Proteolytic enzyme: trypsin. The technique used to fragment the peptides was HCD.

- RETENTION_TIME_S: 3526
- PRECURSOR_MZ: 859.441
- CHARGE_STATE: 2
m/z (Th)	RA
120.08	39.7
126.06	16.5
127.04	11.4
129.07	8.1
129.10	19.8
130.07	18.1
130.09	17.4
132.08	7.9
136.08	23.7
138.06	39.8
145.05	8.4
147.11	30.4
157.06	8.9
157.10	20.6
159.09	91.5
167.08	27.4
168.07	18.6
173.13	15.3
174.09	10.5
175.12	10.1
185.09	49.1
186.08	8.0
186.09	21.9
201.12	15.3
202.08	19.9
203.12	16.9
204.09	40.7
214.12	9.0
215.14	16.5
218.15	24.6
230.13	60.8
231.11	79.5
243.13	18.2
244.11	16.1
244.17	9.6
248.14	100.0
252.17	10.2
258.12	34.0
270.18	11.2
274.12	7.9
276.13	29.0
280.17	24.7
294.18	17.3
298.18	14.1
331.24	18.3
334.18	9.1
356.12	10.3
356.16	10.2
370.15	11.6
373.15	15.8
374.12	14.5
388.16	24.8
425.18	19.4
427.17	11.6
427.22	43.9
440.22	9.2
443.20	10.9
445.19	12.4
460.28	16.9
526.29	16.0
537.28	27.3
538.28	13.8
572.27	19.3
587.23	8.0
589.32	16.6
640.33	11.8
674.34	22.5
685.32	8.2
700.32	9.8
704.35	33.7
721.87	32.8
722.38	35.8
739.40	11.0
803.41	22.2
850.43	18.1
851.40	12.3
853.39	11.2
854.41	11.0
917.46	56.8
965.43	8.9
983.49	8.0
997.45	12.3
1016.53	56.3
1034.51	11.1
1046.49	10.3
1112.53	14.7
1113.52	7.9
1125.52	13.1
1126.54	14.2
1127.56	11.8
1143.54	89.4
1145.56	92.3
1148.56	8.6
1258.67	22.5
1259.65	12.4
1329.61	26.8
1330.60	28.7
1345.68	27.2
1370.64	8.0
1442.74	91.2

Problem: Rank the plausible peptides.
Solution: {"QFPSIEVNVDEELAK": 0.99}

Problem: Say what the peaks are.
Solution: 120.08 = F immonium, 129.10 = y1-H2O, 130.09 = y1-NH3, 147.11 = y1, 201.12 = y2-NH3, 218.15 = y2, 248.14 = a2, 258.12 = b2-H2O, 276.13 = b2, 280.17 = int. PSI-H2O, 298.18 = int. PSI, 331.24 = y3, 356.16 = b3-NH3, 374.12 = int. DEE, 427.22 = int. PSIE, 443.20 = b4-NH3, 460.28 = y4, 526.29 = int. PSIEV, 589.32 = y5, 640.33 = int. PSIEVN, 685.32 = b6-NH3, 704.35 = y6, 721.87 = y13 2+, 722.38 = y13 2+ 13C, 803.41 = y7, 850.43 = parent-H2O 2+, 917.46 = y8, 1016.53 = y9, 1112.53 = b10-NH3, 1127.56 = y10-H2O, 1145.56 = y10, 1345.68 = y12, 1442.74 = y13

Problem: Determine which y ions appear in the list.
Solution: y1, y2, y3, y4, y5, y6, y7, y8, y9, y10, y12 and y13.

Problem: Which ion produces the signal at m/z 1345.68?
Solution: The annotation at m/z 1345.68 is y12, which stands for the last 12 residues (SIEVNVDEELAK), charge 1+.